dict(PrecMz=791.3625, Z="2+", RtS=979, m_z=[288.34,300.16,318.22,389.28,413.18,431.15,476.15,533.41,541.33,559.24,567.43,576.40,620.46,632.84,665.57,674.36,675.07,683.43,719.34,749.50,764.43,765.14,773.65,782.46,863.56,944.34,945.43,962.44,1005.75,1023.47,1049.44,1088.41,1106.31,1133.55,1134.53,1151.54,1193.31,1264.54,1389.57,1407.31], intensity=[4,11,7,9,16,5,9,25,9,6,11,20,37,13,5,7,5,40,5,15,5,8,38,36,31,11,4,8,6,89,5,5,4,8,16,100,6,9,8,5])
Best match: SETIQC[Carbamidomethyl]NESGSTLR (prob. 99%)
Theoretical neutral mass: 1580.7100 Da; Error: +0.3 ppm; Bonds covered: 11 of 13; Observed mass: 1580.710 Da; Order not fixed by the main ion series: S1-E2, L13-R14
Peak labels: 288.34: y2; 300.16: b3-H2O; 318.22: b3; 389.28: y3; 413.18: b4-H2O; 431.15: b4; 476.15: y4; 533.41: y5; 541.33: b5-H2O; 559.24: b5; 567.43: y10-H2O^2; 576.40: y10^2; 620.46: y6; 632.84: y11^2; 674.36: y12-H2O^2; 683.43: y12^2; 719.34: b6; 749.50: y7; 782.46: precursor-H2O^2; 863.56: y8; 944.34: b8-H2O; 962.44: b8; 1023.47: y9; 1049.44: b9; 1088.41: b10-H2O; 1106.31: b10; 1133.55: y10-H2O; 1134.53: y10-NH3; 1151.54: y10; 1193.31: b11; 1264.54: y11; 1389.57: b13-H2O

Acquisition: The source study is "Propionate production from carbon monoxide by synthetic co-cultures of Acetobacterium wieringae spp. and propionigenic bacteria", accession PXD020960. Species listed for the study: Acetobacterium wieringae and Anaerotignum neopropionicum DSM 3847. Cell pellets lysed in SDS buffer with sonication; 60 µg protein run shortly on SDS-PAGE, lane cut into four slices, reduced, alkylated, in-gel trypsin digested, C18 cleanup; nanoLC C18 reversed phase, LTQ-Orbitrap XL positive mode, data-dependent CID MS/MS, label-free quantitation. Digest: trypsin. The technique used to fragment the peptides was CID. Low-resolution MS/MS; allow 0.5 m/z on fragment masses.